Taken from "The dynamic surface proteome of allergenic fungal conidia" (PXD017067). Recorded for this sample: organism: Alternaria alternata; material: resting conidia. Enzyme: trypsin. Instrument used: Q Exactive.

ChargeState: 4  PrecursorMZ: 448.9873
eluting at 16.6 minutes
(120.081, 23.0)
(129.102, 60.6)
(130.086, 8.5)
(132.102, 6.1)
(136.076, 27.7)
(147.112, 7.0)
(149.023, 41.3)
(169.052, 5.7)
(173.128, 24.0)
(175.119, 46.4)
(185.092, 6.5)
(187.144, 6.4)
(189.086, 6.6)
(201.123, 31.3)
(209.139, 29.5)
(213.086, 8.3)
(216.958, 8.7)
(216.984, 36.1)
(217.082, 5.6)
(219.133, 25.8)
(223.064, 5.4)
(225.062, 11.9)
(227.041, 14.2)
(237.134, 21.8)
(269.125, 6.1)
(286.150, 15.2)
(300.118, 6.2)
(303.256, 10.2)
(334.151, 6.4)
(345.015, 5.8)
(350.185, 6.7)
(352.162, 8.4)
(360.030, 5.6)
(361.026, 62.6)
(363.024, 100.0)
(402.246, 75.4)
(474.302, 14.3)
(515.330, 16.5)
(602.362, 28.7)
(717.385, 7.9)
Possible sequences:
- HVDHGKSTLTDSLVQR 90%
Mods: none
Elemental formula: C75H125N25O26
Monoisotopic mass: 1791.9228 Da
Matched intensity: 30%
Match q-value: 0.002
Precursor neutral mass: 1791.920 Da
Specificity: one end was not made by the enzyme
Marked peaks:
(120.081, 23.0) (?)
(129.102, 60.6) (?)
(130.086, 8.5) (?)
(132.102, 6.1) (?)
(136.076, 27.7) (?)
(147.112, 7.0) (?)
(149.023, 41.3) (?)
(169.052, 5.7) (?)
(173.128, 24.0) (?)
(175.119, 46.4) (y1+)
(185.092, 6.5) (?)
(187.144, 6.4) (?)
(189.086, 6.6) (?)
(201.123, 31.3) (?)
(209.139, 29.5) (a2+)
(213.086, 8.3) (?)
(216.958, 8.7) (?)
(216.984, 36.1) (?)
(217.082, 5.6) (?)
(219.133, 25.8) (?)
(223.064, 5.4) (?)
(225.062, 11.9) (?)
(227.041, 14.2) (?)
(237.134, 21.8) (b2+)
(269.125, 6.1) (?)
(286.150, 15.2) (y2-NH3+)
(300.118, 6.2) (?)
(303.256, 10.2) (?)
(334.151, 6.4) (b3-H2O+)
(345.015, 5.8) (?)
(350.185, 6.7) (?)
(352.162, 8.4) (b3+)
(360.030, 5.6) (?)
(361.026, 62.6) (?)
(363.024, 100.0) (?)
(402.246, 75.4) (y3+)
(474.302, 14.3) (?)
(515.330, 16.5) (y4+)
(602.362, 28.7) (y5+)
(717.385, 7.9) (y6+)